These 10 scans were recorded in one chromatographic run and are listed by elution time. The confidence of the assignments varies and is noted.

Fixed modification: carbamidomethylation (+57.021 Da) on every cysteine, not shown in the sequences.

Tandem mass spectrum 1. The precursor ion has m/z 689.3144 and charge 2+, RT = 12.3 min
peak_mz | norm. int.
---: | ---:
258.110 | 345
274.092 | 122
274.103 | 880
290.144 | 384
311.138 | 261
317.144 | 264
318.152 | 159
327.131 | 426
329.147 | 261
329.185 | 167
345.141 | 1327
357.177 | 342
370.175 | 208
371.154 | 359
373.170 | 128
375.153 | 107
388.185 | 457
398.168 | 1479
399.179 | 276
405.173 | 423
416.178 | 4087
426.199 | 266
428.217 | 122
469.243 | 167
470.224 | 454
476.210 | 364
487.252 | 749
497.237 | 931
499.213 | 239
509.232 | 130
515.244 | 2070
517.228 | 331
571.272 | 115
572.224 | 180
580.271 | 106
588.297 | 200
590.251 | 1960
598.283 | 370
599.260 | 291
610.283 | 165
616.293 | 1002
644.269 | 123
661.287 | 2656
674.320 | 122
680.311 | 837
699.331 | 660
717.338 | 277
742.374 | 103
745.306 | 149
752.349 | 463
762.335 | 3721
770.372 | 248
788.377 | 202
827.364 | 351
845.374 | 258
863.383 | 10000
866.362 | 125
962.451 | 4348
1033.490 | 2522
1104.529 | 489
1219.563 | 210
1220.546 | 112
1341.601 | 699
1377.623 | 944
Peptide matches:
#1 SADAAVTTANADDR (0.99)
Intensity explained: 88%
Residues whose order the peaks leave open: S1-A2, D13-R14
Peak labels: [(258.110, "internal-ADA"), (274.103, "b3"), (290.144, "y2"), (317.144, "a4"), (327.131, "b4-H2O"), (329.147, "internal-ADAA"), (345.141, "b4"), (357.177, "internal-DAAV"), (388.185, "a5"), (398.168, "b5-H2O"), (405.173, "y3"), (416.178, "b5"), (476.210, "y4"), (487.252, "a6"), (497.237, "b6-H2O"), (515.244, "b6"), (588.297, "a7"), (590.251, "y5"), (598.283, "b7-H2O"), (610.283, "y12 2+"), (616.293, "b7"), (644.269, "y6-NH3"), (661.287, "y6"), (680.311, "precursor-H2O 2+"), (699.331, "b8-H2O"), (717.338, "b8"), (745.306, "y7-NH3"), (762.335, "y7"), (770.372, "b9-H2O"), (788.377, "b9"), (845.374, "y8-H2O"), (863.383, "y8"), (962.451, "y9"), (1033.490, "y10"), (1104.529, "y11"), (1219.563, "y12"), (1377.623, "precursor")]

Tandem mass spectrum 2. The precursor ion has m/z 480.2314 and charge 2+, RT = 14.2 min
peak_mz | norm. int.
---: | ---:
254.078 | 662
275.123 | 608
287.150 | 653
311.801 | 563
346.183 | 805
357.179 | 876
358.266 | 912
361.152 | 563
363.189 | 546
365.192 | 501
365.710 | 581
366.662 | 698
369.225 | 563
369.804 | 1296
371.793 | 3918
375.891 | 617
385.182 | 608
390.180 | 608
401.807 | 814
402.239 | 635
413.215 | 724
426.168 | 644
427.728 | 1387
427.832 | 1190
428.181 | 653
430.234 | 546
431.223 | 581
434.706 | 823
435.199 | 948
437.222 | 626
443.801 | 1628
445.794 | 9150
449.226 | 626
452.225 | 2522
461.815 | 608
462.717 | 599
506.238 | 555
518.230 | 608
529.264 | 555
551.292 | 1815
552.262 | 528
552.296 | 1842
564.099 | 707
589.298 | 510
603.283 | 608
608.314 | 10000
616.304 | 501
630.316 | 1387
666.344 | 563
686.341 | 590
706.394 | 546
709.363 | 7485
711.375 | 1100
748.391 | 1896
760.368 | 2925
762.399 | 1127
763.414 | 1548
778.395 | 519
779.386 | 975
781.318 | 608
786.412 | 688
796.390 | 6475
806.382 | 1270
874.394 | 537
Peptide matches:
#1 YSTGVNYR (0.99)
Intensity explained: 34%
Residues whose order the peaks leave open: N6-R8
Peak labels: [(346.183, "y6-H2O 2+"), (435.199, "y3-NH3"), (452.225, "y3"), (551.292, "y4"), (608.314, "y5"), (709.363, "y6"), (796.390, "y7")]

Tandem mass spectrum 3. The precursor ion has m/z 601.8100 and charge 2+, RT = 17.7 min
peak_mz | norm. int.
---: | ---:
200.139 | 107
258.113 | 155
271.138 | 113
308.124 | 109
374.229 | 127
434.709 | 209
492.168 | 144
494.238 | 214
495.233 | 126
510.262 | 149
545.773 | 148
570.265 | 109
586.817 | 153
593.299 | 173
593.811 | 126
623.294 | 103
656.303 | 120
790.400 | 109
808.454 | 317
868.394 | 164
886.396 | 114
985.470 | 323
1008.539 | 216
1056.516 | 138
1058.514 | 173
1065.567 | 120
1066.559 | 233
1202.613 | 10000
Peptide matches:
#1 HGEAVFSTGVAK (0.90)
Intensity explained: 85%
Residues whose order the peaks leave open: E3-A4, F6-G9
Peak labels: [(200.139, "y2-H2O"), (434.709, "b9-H2O 2+"), (494.238, "b5"), (593.299, "precursor-NH3 2+"), (623.294, "b6-H2O"), (808.454, "y8"), (868.394, "b9-H2O"), (886.396, "b9"), (985.470, "b10"), (1008.539, "y10"), (1056.516, "b11"), (1065.567, "y11"), (1202.613, "precursor")]

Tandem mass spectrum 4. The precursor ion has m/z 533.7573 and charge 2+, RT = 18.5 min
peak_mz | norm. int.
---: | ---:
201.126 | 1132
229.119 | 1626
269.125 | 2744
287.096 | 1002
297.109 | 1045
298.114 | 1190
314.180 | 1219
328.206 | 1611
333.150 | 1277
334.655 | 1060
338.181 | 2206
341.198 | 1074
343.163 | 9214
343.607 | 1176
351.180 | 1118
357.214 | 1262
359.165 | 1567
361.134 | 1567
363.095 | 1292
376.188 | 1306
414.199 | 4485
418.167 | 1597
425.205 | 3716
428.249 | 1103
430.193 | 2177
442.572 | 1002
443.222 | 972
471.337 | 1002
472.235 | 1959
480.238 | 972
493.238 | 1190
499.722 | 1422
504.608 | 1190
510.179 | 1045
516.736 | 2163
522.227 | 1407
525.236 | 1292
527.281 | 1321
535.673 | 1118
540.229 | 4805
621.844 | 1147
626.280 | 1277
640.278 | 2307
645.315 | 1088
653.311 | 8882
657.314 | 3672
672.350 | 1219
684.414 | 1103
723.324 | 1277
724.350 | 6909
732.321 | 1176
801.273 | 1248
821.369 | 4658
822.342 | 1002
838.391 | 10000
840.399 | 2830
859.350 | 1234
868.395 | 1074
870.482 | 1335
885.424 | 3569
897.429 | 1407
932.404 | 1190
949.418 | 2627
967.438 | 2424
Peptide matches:
#1 VENALDKDY (0.99)
Intensity explained: 54%
Residues whose order the peaks leave open: none
Peak labels: [(201.126, "a2"), (229.119, "b2"), (297.109, "y2"), (343.163, "b3"), (357.214, "internal-LDK"), (414.199, "b4"), (425.205, "y3"), (428.249, "internal-ALDK"), (443.222, "b8 2+"), (522.227, "y4-H2O"), (525.236, "precursor-NH3 2+"), (527.281, "b5"), (540.229, "y4"), (653.311, "y5"), (724.350, "y6"), (821.369, "y7-NH3"), (838.391, "y7"), (868.395, "b8-NH3"), (885.424, "b8"), (949.418, "y8-H2O"), (967.438, "y8")]

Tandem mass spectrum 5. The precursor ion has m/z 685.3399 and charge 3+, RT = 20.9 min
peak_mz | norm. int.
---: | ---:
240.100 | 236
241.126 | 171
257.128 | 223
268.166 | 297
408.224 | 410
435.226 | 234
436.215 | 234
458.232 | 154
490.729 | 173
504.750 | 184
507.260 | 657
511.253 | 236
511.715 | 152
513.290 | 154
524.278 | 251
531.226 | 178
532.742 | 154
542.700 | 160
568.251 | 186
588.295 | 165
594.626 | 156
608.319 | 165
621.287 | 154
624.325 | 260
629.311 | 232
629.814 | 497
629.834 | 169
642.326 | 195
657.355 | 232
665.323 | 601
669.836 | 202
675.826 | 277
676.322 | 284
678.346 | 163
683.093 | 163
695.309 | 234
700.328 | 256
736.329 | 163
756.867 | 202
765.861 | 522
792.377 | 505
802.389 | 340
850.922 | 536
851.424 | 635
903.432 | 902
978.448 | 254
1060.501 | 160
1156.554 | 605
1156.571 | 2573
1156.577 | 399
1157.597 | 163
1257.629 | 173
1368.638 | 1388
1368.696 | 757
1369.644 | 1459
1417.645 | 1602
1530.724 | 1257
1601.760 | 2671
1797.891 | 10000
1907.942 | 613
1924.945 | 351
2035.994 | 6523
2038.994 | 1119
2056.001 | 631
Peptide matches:
#1 QQPVALCTPGVTHTSSSQR (0.75)
Peak labels: [(240.100, "b2-NH3"), (257.128, "b2"), (268.166, "internal-PVA"), (436.215, "b4-NH3"), (507.260, "b5-NH3"), (524.278, "b5"), (629.311, "y12 2+"), (642.326, "internal-PVALCT"), (665.323, "y6"), (700.328, "y13-H2O 2+"), (756.867, "y14-H2O 2+"), (765.861, "y14 2+"), (792.377, "y15-H2O 2+"), (802.389, "y7"), (850.922, "y16 2+"), (851.424, "y16 2+ isotope"), (903.432, "y8"), (1156.571, "y11"), (1257.629, "y12"), (1417.645, "y13"), (1530.724, "y14"), (1601.760, "y15"), (1797.891, "y17"), (1907.942, "y18-H2O")]

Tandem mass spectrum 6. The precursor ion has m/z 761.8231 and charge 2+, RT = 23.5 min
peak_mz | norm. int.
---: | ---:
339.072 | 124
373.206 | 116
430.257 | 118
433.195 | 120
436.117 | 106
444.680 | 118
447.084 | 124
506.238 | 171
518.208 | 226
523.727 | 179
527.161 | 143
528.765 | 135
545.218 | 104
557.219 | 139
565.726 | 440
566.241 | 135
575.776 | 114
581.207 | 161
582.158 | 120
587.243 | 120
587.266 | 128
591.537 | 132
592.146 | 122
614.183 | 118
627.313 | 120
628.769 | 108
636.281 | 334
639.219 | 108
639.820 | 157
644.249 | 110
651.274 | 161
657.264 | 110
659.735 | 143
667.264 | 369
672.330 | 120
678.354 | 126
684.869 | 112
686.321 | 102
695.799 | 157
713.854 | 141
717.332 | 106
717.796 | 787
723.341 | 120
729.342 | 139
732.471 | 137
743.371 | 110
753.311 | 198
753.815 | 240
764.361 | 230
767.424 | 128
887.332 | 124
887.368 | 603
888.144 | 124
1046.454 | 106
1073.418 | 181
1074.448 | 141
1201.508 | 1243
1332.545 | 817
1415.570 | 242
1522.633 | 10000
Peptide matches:
#1 RYADEDHWGAMTA (0.99)
Intensity explained: 65%
Residues whose order the peaks leave open: R1-D4, D6-H7, W8-A10, T12-A13
Peak labels: [(444.680, "y8 2+"), (506.238, "b4"), (557.219, "b9-NH3 2+"), (636.281, "y6"), (753.311, "precursor-NH3 2+"), (753.815, "precursor-NH3 2+ isotope"), (887.368, "b7"), (1201.508, "b10"), (1332.545, "b11"), (1415.570, "b12-H2O"), (1522.633, "precursor")]

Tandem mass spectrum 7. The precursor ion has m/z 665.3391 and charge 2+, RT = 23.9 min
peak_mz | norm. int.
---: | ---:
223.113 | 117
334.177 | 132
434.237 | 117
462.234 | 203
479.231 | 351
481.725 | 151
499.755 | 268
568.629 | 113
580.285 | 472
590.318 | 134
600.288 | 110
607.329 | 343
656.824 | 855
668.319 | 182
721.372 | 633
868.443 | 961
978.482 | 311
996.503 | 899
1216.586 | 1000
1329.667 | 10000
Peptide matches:
#1 LGYQFNKNW(+3.99)R (0.85)
Intensity explained: 93%
Residues whose order the peaks leave open: N8-R10
Peak labels: [(334.177, "b3"), (434.237, "a4"), (462.234, "b4"), (479.231, "y3"), (580.285, "y8 2+"), (600.288, "y9-NH3 2+"), (607.329, "y4"), (656.824, "precursor-NH3 2+"), (721.372, "y5"), (868.443, "y6"), (996.503, "y7"), (1216.586, "y9"), (1329.667, "precursor")]

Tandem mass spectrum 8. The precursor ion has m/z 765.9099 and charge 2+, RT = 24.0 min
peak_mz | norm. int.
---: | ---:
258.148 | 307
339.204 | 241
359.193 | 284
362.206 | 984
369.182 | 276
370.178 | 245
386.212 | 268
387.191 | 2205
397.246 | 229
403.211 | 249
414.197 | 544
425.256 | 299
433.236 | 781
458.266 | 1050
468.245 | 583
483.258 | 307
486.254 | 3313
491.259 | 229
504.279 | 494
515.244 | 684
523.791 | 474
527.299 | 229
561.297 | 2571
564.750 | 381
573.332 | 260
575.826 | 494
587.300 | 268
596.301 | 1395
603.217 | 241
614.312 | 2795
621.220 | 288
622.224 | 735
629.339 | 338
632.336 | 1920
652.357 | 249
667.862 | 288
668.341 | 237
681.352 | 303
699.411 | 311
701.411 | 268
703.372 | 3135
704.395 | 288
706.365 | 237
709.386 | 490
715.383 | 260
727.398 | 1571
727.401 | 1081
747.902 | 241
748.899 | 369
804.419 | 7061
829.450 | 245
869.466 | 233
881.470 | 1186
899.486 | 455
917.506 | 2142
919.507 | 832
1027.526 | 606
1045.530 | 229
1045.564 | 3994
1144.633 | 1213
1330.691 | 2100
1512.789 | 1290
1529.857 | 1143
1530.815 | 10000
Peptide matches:
#1 TVGEVQITAAGAAGSAK (0.99)
Intensity explained: 77%
Residues whose order the peaks leave open: G14-K17
Peak labels: [(258.148, "b3"), (359.193, "a4"), (362.206, "y4"), (369.182, "b4-H2O"), (387.191, "b4"), (414.197, "internal-GEVQ"), (433.236, "y5"), (468.245, "b5-H2O"), (486.254, "b5"), (504.279, "y6"), (561.297, "y7"), (596.301, "b6-H2O"), (614.312, "b6"), (632.336, "y8"), (703.372, "y9"), (709.386, "b7-H2O"), (715.383, "y16 2+"), (727.398, "b7"), (804.419, "y10"), (881.470, "b9-H2O"), (899.486, "b9"), (917.506, "y11"), (1027.526, "b11"), (1045.564, "y12"), (1144.633, "y13"), (1330.691, "y15"), (1530.815, "precursor")]

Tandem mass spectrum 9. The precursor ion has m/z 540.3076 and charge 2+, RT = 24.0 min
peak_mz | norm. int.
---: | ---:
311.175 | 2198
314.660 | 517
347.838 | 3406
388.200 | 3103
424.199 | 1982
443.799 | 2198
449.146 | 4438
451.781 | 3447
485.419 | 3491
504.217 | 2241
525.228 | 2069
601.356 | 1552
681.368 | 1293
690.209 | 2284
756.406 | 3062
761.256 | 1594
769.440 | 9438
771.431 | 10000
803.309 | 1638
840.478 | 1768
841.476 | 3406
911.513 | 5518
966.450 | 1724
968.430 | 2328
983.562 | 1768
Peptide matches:
#1 PAAAPAPVMVR (0.85)
Intensity explained: 31%
Residues whose order the peaks leave open: P1-A2, P5-A6, P7-R11
Peak labels: [(311.175, "b4"), (388.200, "y3-NH3"), (601.356, "y5"), (769.440, "y7"), (840.478, "y8"), (911.513, "y9")]

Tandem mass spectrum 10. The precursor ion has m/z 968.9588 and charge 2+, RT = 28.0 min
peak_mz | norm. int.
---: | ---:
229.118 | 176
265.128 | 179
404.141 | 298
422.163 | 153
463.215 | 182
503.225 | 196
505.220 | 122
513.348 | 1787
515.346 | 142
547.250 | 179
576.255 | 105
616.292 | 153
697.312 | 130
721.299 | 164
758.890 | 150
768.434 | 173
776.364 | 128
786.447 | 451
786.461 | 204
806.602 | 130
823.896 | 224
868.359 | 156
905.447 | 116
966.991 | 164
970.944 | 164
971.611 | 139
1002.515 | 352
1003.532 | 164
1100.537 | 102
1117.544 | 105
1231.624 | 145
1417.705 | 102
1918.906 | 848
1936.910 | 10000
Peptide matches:
#1 EYEVADIDSETGDPIKR (0.90)
Intensity explained: 73%
Residues whose order the peaks leave open: E1-I7, S9-E10, T11-D13, P14-R17
Peak labels: [(404.141, "b3-H2O"), (513.348, "y4"), (768.434, "y7-H2O"), (786.447, "y7"), (1002.515, "y9"), (1117.544, "y10"), (1936.910, "precursor")]

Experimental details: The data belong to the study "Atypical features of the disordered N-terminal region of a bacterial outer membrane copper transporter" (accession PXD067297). The sample originates from Caulobacter vibrioides NA1000. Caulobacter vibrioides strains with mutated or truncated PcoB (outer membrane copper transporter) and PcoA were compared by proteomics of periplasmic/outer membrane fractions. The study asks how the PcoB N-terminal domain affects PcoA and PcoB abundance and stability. Sample conditions: strain: NA1000; medium: PYE. Protein cleavage by trypsin. The spectra were recorded on timsTOF Pro.